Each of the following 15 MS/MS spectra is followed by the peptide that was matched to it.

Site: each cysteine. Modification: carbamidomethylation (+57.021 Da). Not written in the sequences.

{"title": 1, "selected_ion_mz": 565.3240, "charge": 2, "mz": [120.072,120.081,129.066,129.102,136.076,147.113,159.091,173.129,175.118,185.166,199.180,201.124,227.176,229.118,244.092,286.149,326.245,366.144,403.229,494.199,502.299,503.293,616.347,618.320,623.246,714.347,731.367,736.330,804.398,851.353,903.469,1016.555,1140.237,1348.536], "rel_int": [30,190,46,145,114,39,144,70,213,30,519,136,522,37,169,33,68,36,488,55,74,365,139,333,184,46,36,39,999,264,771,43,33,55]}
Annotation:
- 175.118: y1
- 503.293: y5
- 618.320: y6
- 804.398: y7
- 903.469: y8
- 1016.555: y9
- 227.176: b2
- 326.245: b3
- 199.180: a2
- 159.091: W immonium
Top candidate: ILVWDVATGR
Estimated confidence: near certain
Formula: C52H84N14O14; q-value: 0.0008; Order taken from the database: V6-G9

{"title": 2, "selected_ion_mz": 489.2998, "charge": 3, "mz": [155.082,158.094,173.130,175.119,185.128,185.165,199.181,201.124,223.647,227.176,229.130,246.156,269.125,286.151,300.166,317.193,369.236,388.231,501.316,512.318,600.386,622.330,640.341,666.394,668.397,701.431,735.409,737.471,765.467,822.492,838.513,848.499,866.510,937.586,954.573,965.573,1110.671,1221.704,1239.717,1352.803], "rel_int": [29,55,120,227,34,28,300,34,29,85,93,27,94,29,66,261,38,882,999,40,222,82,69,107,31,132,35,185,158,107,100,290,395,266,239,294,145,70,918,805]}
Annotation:
- 175.119: y1
- 246.156: y2
- 317.193: y3
- 388.231: y4
- 501.316: y5
- 600.386: y6
- 701.431: y7
- 954.573: y10
- 1110.671: y11
- 1239.717: y12
- 1352.803: y13
- 227.176: b2
- 512.318: b4
- 666.394: b6
- 765.467: b7
- 866.510: b8
- 965.573: b9
- 158.094: y1-NH3
- 229.130: y2-NH3
- 300.166: y3-NH3
- 1221.704: y12-H2O
- 668.397: y13-NH3++
- 848.499: b8-H2O
- 199.181: a2
- 737.471: a7
- 838.513: a8
- 937.586: a9
- 155.082: internal PG
- 173.130: internal VT-CO
- 185.128: internal IA
- 201.124: internal VT
- 286.151: internal ER
Top candidate: LLERPGVTVIAAAR
Estimated confidence: near certain
Formula: C65H116N20O18; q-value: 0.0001; Order taken from the database: P5-G6

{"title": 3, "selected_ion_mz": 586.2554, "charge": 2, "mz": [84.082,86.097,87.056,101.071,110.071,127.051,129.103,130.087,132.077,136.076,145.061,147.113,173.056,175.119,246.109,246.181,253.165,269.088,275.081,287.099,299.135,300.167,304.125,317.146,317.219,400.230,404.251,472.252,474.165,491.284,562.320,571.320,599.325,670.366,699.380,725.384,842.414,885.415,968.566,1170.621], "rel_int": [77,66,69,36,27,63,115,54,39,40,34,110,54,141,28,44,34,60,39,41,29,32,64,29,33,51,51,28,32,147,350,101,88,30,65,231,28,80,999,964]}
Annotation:
- 147.113: y1
- 246.181: y2
- 317.219: y3
- 404.251: y4
- 491.284: y5
- 562.320: y6
- 725.384: y7
- 885.415: y8
- 173.056: b2
- 287.099: b3
- 129.103: y1-H2O
- 130.087: y1-NH3
- 269.088: b3-H2O
- 145.061: a2
- 246.109: internal ASS
- 317.146: internal ASSA
- 84.082: K-NH3 immonium
- 87.056: N immonium
- 136.076: Y immonium
Top candidate: GDNCYASSAVK
Estimated confidence: near certain
Formula: C47H74N14O19S; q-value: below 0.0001; Order taken from the database: G1-D2

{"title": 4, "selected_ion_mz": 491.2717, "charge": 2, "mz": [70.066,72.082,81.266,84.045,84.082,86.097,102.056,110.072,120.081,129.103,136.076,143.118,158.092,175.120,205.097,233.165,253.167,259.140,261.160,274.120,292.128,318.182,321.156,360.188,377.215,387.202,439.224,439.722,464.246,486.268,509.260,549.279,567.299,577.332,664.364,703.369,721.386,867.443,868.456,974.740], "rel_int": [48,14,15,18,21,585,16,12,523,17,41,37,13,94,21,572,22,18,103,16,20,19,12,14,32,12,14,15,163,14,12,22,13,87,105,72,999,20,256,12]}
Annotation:
- 175.120: y1
- 377.215: y3
- 464.246: y4
- 577.332: y5
- 664.364: y6
- 721.386: y7
- 868.456: y8
- 261.160: b2
- 318.182: b3
- 158.092: y1-NH3
- 259.140: y2-NH3
- 360.188: y3-NH3
- 703.369: y7-H2O
- 387.202: b4-H2O
- 233.165: a2
- 205.097: internal FG
- 274.120: internal FGS-H2O
- 292.128: internal FGS
- 86.097: L/I immonium
- 120.081: F immonium
Top candidate: LFGSLSTTR
Estimated confidence: near certain
Formula: C43H72N12O14; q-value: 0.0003; Order taken from the database: none

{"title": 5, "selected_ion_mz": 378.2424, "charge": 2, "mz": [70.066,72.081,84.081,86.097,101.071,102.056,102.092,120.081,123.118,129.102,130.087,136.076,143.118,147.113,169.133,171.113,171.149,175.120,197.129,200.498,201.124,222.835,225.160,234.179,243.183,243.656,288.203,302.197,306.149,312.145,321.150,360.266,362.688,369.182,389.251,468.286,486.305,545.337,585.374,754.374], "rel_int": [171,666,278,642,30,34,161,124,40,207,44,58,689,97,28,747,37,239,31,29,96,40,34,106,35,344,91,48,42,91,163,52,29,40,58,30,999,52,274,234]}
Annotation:
- 175.120: y1
- 288.203: y2
- 389.251: y3
- 486.305: y4
- 243.656: y4++
- 585.374: y5
- 171.113: b2
- 468.286: b5
- 143.118: a2
- 169.133: internal VP-CO
- 197.129: internal VP
- 70.066: P immonium
- 72.081: V immonium
- 86.097: L/I immonium
Top candidate: AVVPTIR
Estimated confidence: very likely
Formula: C34H62N10O9; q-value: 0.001; Order taken from the database: A1-V2

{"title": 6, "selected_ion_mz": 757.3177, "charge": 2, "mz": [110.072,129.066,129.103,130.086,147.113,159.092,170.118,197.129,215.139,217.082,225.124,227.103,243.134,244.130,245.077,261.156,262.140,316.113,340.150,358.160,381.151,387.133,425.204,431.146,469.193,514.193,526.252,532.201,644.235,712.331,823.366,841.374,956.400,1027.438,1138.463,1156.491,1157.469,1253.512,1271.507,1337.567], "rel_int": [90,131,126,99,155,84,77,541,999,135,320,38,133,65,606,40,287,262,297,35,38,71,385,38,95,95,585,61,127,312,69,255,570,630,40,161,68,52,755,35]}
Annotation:
- 147.113: y1
- 262.140: y2
- 425.204: y3
- 526.252: y4
- 712.331: y5
- 841.374: y6
- 956.400: y7
- 1027.438: y8
- 1156.491: y9
- 1271.507: y10
- 243.134: b2
- 358.160: b3
- 129.103: y1-H2O
- 130.086: y1-NH3
- 244.130: y2-H2O
- 823.366: y6-H2O
- 1138.463: y9-H2O
- 225.124: b2-H2O
- 340.150: b3-H2O
- 469.193: b4-H2O
- 215.139: a2
- 217.082: internal DE-CO
- 245.077: internal DE
- 316.113: internal DEA
- 532.201: internal DEWT
- 159.092: W immonium
Top candidate: EIDEADEWTYDK
Estimated confidence: near certain
Formula: C66H92N14O27; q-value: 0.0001; Order taken from the database: E1-I2

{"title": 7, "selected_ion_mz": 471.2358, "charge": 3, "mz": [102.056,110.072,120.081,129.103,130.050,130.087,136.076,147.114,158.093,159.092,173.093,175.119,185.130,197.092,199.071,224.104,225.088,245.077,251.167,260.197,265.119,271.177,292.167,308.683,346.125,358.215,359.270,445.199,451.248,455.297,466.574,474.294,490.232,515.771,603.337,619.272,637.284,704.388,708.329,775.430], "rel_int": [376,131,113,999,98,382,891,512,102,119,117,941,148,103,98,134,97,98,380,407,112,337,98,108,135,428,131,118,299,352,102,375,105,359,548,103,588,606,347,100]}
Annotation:
- 147.114: y1
- 260.197: y2
- 359.270: y3
- 474.294: y4
- 603.337: y5
- 704.388: y6
- 775.430: y7
- 292.167: b2
- 637.284: b5
- 708.329: b6
- 129.103: y1-H2O
- 130.087: y1-NH3
- 490.232: b4-H2O
- 619.272: b5-H2O
- 173.093: internal AT
- 245.077: internal ED
- 346.125: internal ESE
- 102.056: E immonium
- 136.076: Y immonium
Top candidate: KYESEATEDVIK
Estimated confidence: near certain
Formula: C61H98N14O24; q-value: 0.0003; Order taken from the database: K1-Y2, E3-E5

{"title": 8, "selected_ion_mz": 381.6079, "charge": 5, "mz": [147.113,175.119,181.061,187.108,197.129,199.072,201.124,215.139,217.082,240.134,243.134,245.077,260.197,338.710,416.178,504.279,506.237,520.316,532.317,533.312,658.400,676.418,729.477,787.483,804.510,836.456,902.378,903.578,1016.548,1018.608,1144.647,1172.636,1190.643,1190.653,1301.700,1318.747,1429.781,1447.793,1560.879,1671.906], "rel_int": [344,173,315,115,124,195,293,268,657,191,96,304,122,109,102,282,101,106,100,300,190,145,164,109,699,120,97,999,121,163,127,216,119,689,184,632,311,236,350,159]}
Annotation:
- 147.113: y1
- 260.197: y2
- 520.316: y4
- 676.418: y5
- 338.710: y5++
- 804.510: y6
- 903.578: y7
- 1018.608: y8
- 1190.653: y10
- 1318.747: y11
- 1447.793: y12
- 1560.879: y13
- 787.483: y6-NH3
- 1172.636: y10-H2O
- 1429.781: y12-H2O
- 1671.906: y14-H2O
- 836.456: y14-H2O++
- 187.108: a2
- 215.139: internal EL-CO
- 217.082: internal DE-CO
- 243.134: internal EL
- 245.077: internal DE
- 416.178: internal KGDD
Top candidate: VDELEKGDDVKRPYIK
Estimated confidence: near certain
Formula: C84H138N22O28; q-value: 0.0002; Order taken from the database: V1-E3, G7-D8, P13-Y14

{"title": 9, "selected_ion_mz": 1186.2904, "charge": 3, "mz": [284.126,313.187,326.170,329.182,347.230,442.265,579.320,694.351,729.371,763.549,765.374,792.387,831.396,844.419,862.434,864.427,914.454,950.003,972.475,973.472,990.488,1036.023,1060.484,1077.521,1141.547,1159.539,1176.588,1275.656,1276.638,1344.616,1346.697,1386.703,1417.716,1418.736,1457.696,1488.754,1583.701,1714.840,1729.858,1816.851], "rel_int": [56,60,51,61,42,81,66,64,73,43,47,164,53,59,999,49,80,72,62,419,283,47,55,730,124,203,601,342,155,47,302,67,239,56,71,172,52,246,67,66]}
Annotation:
- 347.230: y3
- 579.320: y5
- 694.351: y6
- 765.374: y7
- 862.434: y8
- 990.488: y9
- 1077.521: y10
- 1176.588: y11
- 1275.656: y12
- 1346.697: y13
- 1417.716: y14
- 1488.754: y15
- 831.396: b8
- 1060.484: b10
- 1159.539: b11
- 1386.703: b13
- 1457.696: b14
- 1714.840: b17
- 844.419: y8-H2O
- 972.475: y9-H2O
- 973.472: y9-NH3
- 326.170: b3-H2O
- 1141.547: b11-H2O
- 313.187: internal AGLA
- 329.182: internal TQV
Top candidate: ETLSSGQQTQVNLASGLIAGLAAAVVSQPADTMLSK
Estimated confidence: near certain
Formula: C151H258N42O54S; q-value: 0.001; Order taken from the database: E1-Q8, T9-Q10, N12-L13, S15-L17, I18-L21, T32-M33, L34-K36

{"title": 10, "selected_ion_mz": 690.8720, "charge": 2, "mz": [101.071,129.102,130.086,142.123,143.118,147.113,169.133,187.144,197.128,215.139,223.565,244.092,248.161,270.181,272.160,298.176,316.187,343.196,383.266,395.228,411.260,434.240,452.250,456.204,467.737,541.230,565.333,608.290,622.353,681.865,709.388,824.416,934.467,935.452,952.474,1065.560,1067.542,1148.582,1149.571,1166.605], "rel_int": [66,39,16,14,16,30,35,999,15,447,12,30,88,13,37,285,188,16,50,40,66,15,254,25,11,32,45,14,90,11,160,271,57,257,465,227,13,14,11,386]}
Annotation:
- 147.113: y1
- 248.161: y2
- 395.228: y3
- 452.250: y4
- 565.333: y5
- 622.353: y6
- 709.388: y7
- 824.416: y8
- 952.474: y9
- 1065.560: y10
- 1166.605: y11
- 215.139: b2
- 316.187: b3
- 129.102: y1-H2O
- 130.086: y1-NH3
- 434.240: y4-H2O
- 934.467: y9-H2O
- 935.452: y9-NH3
- 467.737: y9-H2O++
- 1149.571: y11-NH3
- 197.128: b2-H2O
- 298.176: b3-H2O
- 411.260: b4-H2O
- 187.144: a2
- 681.865: prec-H2O++
- 244.092: internal QD
- 343.196: internal TIQ
- 101.071: Q immonium
Top candidate: TLTIQDSGIGFTK
Estimated confidence: near certain
Formula: C61H101N15O21; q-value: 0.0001; Order taken from the database: T1-L2

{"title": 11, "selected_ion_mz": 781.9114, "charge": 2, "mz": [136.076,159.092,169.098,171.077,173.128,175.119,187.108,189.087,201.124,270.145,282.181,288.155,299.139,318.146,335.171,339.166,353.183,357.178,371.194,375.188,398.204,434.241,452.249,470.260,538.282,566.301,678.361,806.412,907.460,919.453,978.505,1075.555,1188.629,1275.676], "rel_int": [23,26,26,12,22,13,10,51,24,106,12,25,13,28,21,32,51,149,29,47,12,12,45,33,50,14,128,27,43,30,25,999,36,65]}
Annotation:
- 175.119: y1
- 678.361: y6
- 806.412: y7
- 907.460: y8
- 978.505: y9
- 1075.555: y10
- 538.282: y10++
- 1188.629: y11
- 1275.676: y12
- 189.087: b2
- 288.155: b3
- 375.188: b4
- 171.077: b2-H2O
- 270.145: b3-H2O
- 357.178: b4-H2O
- 470.260: b5-H2O
- 169.098: internal PA
- 173.128: internal TV-CO
- 187.108: internal VS
- 201.124: internal TV
- 282.181: internal LPA
- 398.204: internal PATQ
Top candidate: STVSLPATQPTSFAR
Estimated confidence: near certain
Formula: C68H111N19O23; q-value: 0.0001; Order taken from the database: S1-T2, P10-A14

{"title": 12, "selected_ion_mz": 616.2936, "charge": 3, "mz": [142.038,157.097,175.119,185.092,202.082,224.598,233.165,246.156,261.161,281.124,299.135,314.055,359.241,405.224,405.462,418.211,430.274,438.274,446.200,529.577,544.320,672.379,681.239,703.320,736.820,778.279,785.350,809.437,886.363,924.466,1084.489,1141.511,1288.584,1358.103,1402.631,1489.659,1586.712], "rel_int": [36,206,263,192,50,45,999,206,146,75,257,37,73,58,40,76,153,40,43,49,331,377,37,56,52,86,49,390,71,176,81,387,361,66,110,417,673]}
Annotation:
- 175.119: y1
- 246.156: y2
- 359.241: y3
- 430.274: y4
- 544.320: y5
- 672.379: y6
- 809.437: y7
- 405.224: y7++
- 924.466: y8
- 1084.489: y9
- 1141.511: y10
- 1288.584: y11
- 1402.631: y12
- 1489.659: y13
- 1586.712: y14
- 529.577: y14+++
- 261.161: b2
- 736.820: y13-NH3++
- 785.350: y14-NH3++
- 233.165: a2
- 157.097: internal PS-CO
- 185.092: internal PS
- 202.082: internal SN
- 281.124: internal PSN-H2O
- 299.135: internal PSN
Top candidate: FIPSNFGCDHQNALAR
Estimated confidence: near certain
Formula: C80H119N25O24S; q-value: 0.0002; Order taken from the database: F1-I2

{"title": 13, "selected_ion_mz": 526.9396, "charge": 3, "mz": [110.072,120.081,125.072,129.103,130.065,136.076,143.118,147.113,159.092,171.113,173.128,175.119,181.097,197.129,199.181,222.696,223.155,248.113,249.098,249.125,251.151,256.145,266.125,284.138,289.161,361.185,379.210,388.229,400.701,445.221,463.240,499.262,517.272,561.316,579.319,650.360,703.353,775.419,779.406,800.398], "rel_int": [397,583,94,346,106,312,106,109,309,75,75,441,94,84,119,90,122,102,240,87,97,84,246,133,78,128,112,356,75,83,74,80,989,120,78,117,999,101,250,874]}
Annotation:
- 175.119: y1
- 289.161: y2
- 388.229: y3
- 517.272: y4
- 703.353: y5
- 800.398: y6
- 400.701: y6++
- 266.125: b2
- 379.210: b3
- 579.319: b5
- 650.360: b6
- 779.406: b7
- 499.262: y4-H2O
- 248.113: b2-H2O
- 249.098: b2-NH3
- 561.316: b5-H2O
- 143.118: internal VA-CO
- 171.113: internal VA
- 223.155: internal HI-CO
- 251.151: internal HI
- 256.145: internal PW-CO
- 284.138: internal PW
- 110.072: H immonium
- 159.092: W immonium
Top candidate: QHITVAEPWEVNR
Estimated confidence: near certain
Formula: C70H107N21O21; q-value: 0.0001; Order taken from the database: Q1-H2, T4-V5

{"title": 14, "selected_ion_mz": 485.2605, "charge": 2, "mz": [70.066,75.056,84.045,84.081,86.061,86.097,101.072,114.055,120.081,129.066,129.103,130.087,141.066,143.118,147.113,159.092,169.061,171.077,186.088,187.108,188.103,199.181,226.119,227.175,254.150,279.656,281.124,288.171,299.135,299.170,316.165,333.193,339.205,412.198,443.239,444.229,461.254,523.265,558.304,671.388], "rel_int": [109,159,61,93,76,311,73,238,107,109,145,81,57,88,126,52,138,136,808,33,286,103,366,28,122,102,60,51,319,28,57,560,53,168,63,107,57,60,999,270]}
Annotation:
- 147.113: y1
- 333.193: y2
- 461.254: y3
- 558.304: y4
- 279.656: y4++
- 671.388: y5
- 114.055: b1
- 171.077: b2
- 299.135: b3
- 129.103: y1-H2O
- 130.087: y1-NH3
- 316.165: y2-NH3
- 443.239: y3-H2O
- 444.229: y3-NH3
- 281.124: b3-H2O
- 86.061: a1
- 186.088: internal GQ
- 226.119: internal PQ
- 299.170: internal GQL
- 339.205: internal QLP
- 412.198: internal PQW
- 70.066: P immonium
- 84.045: Q-NH3 immonium
- 84.081: K-NH3 immonium
- 86.097: L/I immonium
- 101.072: Q immonium
- 159.092: W immonium
Top candidate: [Acetyl]-AGQLPQWK
Estimated confidence: near certain
Formula: C45H68N12O12; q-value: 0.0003; Order taken from the database: none

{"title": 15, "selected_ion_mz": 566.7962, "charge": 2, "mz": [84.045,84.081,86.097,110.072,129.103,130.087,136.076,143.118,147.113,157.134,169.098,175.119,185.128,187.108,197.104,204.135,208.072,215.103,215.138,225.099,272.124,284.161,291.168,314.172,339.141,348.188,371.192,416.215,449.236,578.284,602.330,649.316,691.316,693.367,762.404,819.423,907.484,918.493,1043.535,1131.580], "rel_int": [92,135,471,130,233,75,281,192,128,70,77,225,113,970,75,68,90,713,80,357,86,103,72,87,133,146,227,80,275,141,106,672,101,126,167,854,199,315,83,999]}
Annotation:
- 147.113: y1
- 204.135: y2
- 291.168: y3
- 348.188: y4
- 449.236: y5
- 578.284: y6
- 649.316: y7
- 762.404: y8
- 819.423: y9
- 918.493: y10
- 215.103: b2
- 314.172: b3
- 371.192: b4
- 129.103: y1-H2O
- 130.087: y1-NH3
- 187.108: a2
- 157.134: internal IA-CO
- 185.128: internal IA
- 84.045: E-H2O immonium
- 84.081: K-NH3 immonium
- 86.097: L/I immonium
Top candidate: DVVGIAETGSGK
Estimated confidence: near certain
Formula: C47H81N13O19; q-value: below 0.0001; Order taken from the database: D1-V2

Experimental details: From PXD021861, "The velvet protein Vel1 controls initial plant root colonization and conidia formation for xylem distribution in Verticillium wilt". The sample is from Verticillium dahliae JR2. The study characterises the four velvet proteins of the plant-pathogenic fungus Verticillium dahliae (Vel1, Vel2, Vel3, Vos1) in development, secondary metabolism and tomato infection. For the proteomics part, GFP-tagged velvet proteins were affinity-purified from vegetative mycelium with GFP-Trap beads and compared with free GFP and wild-type controls to find interaction partners. Peptides were produced with trypsin as the protease. Spectra were acquired on Q Exactive HF. Where isotope peaks gave a fragment's charge, it was converted to its singly charged m/z.